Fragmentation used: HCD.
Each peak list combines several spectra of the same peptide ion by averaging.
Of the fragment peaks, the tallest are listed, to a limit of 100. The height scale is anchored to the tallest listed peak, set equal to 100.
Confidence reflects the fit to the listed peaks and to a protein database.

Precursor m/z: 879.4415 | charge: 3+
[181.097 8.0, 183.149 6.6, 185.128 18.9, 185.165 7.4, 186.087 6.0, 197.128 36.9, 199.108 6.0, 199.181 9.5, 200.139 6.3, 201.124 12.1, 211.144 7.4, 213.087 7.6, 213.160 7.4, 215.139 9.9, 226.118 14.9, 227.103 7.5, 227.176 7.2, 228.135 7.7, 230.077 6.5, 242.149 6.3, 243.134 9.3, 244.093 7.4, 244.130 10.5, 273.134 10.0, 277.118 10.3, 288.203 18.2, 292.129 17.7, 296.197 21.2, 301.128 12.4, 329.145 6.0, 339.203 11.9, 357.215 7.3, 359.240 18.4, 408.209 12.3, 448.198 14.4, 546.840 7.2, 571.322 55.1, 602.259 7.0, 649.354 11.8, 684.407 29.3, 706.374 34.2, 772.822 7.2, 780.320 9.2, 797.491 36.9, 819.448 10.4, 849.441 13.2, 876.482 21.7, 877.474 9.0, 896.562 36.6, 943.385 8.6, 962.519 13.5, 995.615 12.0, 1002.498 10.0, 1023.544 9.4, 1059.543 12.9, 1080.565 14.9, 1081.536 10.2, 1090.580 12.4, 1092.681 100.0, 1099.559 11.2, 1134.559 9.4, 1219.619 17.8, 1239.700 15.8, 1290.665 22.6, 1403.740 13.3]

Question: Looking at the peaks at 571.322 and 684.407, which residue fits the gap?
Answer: A gap of 113.085 fits leucine or isoleucine (L/I), residue mass 113.084.

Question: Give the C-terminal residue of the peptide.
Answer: Arginine, written R.

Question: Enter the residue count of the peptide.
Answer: Residue count: 23.

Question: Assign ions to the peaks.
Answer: 1092.681 (y10); 571.322 (y5); 797.491 (y7); 896.562 (y8); 684.407 (y6); 296.197 (PVV internal); 185.128 (b2); 359.240 (y3); 995.615 (y9); 780.320 (b7); 943.385 (b8); 546.840 (y10(2+)); 329.145 (VDN internal)

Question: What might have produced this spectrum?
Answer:
#1 ALEDM(+15.99)GFYC(+57.02)VDNLPVVLLPDLAR (confidence 0.99)